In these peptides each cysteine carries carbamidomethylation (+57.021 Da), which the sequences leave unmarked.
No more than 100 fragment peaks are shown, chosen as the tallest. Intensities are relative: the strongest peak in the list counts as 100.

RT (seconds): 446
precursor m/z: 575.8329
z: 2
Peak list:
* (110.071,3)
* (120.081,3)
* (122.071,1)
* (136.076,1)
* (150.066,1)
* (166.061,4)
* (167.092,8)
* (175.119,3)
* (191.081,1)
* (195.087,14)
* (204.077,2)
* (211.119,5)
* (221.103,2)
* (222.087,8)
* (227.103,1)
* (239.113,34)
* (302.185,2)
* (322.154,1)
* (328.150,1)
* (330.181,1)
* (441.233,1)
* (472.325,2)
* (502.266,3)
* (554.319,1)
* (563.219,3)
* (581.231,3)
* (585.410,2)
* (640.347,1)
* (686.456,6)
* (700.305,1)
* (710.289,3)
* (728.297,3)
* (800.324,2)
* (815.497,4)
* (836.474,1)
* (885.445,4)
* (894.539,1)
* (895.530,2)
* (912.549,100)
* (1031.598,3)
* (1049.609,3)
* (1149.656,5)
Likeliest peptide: THPETIIALR (0.99)
Modified residues: none; Molecular formula: C51H87N15O15; Matched intensity: 69%; Backbone bonds with an ion: 7 of 9; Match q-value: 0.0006; Precursor neutral mass: 1149.651 Da; Order taken from the database: I7-L9
Assignments:
y1+ +R 175.119
y4+ +IAL 472.325
y5+ +I 585.410
y6+ +T 686.456
y7+ +E 815.497
y8+ +P 912.549
y9+ +H 1049.609
b2+ +TH 239.113
y8-H2O+ 894.539
y8-NH3+ 895.530
y9-H2O+ 1031.598
b2-H2O+ 221.103
a2+ 211.119
internal PE 227.103
internal PET 328.150
internal PETI 441.233
internal PETII 554.319
imm(H) 110.071

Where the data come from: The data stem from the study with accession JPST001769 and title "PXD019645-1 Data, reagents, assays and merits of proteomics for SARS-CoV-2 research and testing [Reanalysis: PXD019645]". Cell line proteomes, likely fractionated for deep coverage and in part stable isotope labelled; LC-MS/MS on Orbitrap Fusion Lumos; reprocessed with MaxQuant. Digestion enzyme: trypsin. The data come from Orbitrap Fusion Lumos.